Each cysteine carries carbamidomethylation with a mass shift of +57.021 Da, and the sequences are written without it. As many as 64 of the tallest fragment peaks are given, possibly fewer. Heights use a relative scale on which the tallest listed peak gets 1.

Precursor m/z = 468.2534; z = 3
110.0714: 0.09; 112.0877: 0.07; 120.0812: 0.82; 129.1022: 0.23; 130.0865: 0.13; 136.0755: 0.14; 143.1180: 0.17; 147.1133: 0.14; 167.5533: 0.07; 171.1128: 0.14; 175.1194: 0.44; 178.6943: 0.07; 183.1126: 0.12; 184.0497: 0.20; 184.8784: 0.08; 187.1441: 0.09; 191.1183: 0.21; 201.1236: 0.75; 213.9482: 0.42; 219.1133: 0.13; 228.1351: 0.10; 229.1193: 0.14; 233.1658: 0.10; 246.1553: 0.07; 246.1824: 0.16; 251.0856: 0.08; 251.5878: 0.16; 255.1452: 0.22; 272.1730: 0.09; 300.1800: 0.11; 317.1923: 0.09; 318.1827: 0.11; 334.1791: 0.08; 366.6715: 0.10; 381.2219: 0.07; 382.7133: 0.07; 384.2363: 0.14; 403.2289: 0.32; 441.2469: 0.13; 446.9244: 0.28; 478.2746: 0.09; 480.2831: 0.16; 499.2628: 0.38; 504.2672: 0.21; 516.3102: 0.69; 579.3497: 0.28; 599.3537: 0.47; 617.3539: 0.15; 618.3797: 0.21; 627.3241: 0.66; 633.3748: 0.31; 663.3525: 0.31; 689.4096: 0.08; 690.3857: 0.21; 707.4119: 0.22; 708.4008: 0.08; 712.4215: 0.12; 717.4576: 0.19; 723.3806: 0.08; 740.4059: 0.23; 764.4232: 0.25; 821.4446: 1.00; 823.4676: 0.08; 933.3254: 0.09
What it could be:
  RINDQLM(+15.99)LLDR (99%)
Molecular formula: C58H103N19O19S
Intensity explained: 30%
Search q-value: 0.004
Species: Danio rerio
Labelled peaks:
- y4, 516.31
- b5, 627.32
- y5-CH4SO, 599.35
- y1, 175.12
- b4, 499.26
- y3, 403.23
- y5, 663.35
- precursor-CH4SO+++, 446.92
- b6, 740.41
- b3, 384.24
- b6-NH3, 723.38
- Imm-R-NH3, 112.09

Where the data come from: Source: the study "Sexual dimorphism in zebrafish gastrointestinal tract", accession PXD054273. Sample species: Danio rerio. Proteins were proteolysed with trypsin. Acquisition details: instrument Q Exactive HF, fragmentation HCD.